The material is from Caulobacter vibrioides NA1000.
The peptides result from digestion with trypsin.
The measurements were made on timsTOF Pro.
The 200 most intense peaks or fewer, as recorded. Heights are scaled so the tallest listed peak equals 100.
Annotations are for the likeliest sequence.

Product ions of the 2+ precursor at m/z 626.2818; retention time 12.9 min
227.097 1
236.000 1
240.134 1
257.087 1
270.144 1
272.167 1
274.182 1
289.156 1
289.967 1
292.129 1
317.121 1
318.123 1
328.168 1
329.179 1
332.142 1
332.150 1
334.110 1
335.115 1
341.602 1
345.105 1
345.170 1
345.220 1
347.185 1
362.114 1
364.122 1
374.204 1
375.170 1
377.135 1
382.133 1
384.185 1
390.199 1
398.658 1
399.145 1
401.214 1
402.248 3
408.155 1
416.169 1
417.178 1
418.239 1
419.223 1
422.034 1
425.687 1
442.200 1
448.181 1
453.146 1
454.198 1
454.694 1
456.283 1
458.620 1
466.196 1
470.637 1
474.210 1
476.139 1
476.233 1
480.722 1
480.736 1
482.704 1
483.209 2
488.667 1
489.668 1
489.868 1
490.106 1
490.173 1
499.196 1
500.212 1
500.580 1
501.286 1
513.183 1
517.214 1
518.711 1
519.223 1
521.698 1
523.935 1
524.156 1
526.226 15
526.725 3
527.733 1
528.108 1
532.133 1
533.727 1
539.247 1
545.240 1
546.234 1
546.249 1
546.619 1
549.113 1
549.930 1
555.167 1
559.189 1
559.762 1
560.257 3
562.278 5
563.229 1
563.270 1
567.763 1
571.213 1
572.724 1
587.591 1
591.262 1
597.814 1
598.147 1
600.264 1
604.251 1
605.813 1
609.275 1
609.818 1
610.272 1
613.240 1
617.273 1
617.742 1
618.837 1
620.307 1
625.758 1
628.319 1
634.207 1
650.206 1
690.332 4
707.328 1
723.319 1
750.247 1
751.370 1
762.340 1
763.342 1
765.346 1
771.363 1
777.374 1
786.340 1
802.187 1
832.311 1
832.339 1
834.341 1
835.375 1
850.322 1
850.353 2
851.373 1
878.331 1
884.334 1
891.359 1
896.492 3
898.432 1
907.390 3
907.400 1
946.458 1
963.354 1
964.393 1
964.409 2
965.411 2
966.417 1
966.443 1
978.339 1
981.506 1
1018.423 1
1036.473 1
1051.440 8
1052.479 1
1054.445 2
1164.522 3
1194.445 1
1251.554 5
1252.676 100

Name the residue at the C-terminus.
R = arginine.

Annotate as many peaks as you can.
- 270.144: b3-H2O
- 274.182: y2
- 345.220: y3
- 362.114: internal SGGC[Carbamidomethyl]
- 384.185: b5-H2O
- 402.248: y4
- 417.178: y7-NH3²⁺
- 425.687: y7²⁺
- 454.198: y8²⁺
- 482.704: y9²⁺
- 517.214: y10-H2O²⁺
- 526.226: y10²⁺
- 526.725: y10²⁺ M+1
- 545.240: y5-NH3
- 562.278: y5
- 617.273: precursor-H2O²⁺
- 690.332: y6
- 832.311: b8-H2O
- 850.322: b8
- 850.353: y7
- 907.390: y8
- 964.409: y9
- 965.411: y9 M+1
- 966.417: y9 M+2
- 1051.440: y10
- 1164.522: y11
- 1251.554: precursor

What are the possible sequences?
SLSGGC[Carbamidomethyl]QC[Carbamidomethyl]GAVR
Conf.: 0.99

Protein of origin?
Glutathione-dependent formaldehyde-activating enzyme (CCNA_03797, A0A0H3CE42), residues 2 to 13.

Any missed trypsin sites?
None.

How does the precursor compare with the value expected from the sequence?
Calculated m/z 626.2821 implies an error of -0.4 ppm.

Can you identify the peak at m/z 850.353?
m/z 850.353: y7, the last 7 residues (CQCGAVR), charge 1+.